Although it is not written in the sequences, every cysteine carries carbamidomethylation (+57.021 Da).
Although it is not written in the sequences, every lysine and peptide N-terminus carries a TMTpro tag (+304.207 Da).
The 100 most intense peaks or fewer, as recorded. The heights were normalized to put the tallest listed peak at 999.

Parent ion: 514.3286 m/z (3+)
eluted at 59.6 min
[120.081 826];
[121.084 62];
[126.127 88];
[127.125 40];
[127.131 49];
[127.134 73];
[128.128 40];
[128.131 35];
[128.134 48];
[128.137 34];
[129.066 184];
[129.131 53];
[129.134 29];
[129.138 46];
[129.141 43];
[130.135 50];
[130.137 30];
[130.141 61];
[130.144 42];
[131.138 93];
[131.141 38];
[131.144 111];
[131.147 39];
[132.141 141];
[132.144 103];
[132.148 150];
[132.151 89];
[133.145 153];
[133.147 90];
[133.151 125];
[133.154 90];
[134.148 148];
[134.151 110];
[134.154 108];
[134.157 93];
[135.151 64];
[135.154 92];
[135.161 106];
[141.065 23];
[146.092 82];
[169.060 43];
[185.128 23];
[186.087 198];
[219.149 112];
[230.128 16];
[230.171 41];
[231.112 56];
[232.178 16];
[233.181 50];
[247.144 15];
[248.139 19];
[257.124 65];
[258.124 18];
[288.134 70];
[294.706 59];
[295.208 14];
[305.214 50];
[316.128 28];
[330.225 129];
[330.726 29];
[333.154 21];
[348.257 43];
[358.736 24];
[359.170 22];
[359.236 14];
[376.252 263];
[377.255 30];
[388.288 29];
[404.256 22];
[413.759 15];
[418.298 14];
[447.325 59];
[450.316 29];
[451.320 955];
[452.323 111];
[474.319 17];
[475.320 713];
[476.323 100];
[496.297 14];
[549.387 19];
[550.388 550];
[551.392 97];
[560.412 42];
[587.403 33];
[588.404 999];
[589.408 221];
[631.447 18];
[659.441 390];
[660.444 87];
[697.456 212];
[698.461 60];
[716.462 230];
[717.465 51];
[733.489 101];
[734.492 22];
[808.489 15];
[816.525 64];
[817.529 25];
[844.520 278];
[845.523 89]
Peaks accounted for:
  451.320 y1
  550.388 y2
  697.456 y3
  376.252 b1
  475.320 b2
  588.404 b3
  659.441 b4
  716.462 b5
  844.520 b6
  808.489 y4-NH3
  348.257 a1
  447.325 a2
  560.412 a3
  631.447 a4
  816.525 a6
  129.066 internal AG
  185.128 internal LA
  186.087 internal GQ
  219.149 internal FV-CO
  247.144 internal FV
  257.124 internal AGQ
  333.154 internal GQF
  120.081 imm F
  305.214 tag ion
  126.127 tag reporter
  127.125 tag reporter
  127.131 tag reporter
  127.134 tag reporter
  128.128 tag reporter
  128.131 tag reporter
  128.134 tag reporter
  128.137 tag reporter
  129.131 tag reporter
  129.134 tag reporter
  129.138 tag reporter
  129.141 tag reporter
  130.135 tag reporter
  130.137 tag reporter
  130.141 tag reporter
  130.144 tag reporter
  131.138 tag reporter
  131.141 tag reporter
  131.144 tag reporter
  131.147 tag reporter
  132.141 tag reporter
  132.144 tag reporter
  132.148 tag reporter
  132.151 tag reporter
  133.145 tag reporter
  133.147 tag reporter
  133.151 tag reporter
  133.154 tag reporter
  134.148 tag reporter
  134.151 tag reporter
  134.154 tag reporter
  134.157 tag reporter
  135.151 tag reporter
  135.154 tag reporter
  135.161 tag reporter
  121.084 imm F isotope
  258.124 internal AGQ isotope
  377.255 b1 isotope
  452.323 y1 isotope
  476.323 b2 isotope
  551.392 y2 isotope
  589.408 b3 isotope
  660.444 b4 isotope
  698.461 y3 isotope
  717.465 b5 isotope
  817.529 a6 isotope
  845.523 b6 isotope
ID: AVLAGQFVK, 99%
Calculated mass: 1539.9634 Da; Explained intensity: 90%; Residues whose order the peaks leave open: none

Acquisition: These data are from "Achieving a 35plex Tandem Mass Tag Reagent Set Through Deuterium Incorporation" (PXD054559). Material from Homo sapiens was analysed. The study extends TMTpro isobaric tagging to a 35-plex set by adding deuterium-containing reporter variants, normalising non-deuterated and deuterated channels as separate sub-plexes joined by a bridge channel. The approach was applied to compare protein expression between human cell lines and to a cysteine chemoproteomics experiment for compounds binding Pin1 cysteine-113. Sample conditions: material: cells. Digestion: trypsin. The experiment used HCD for fragmentation.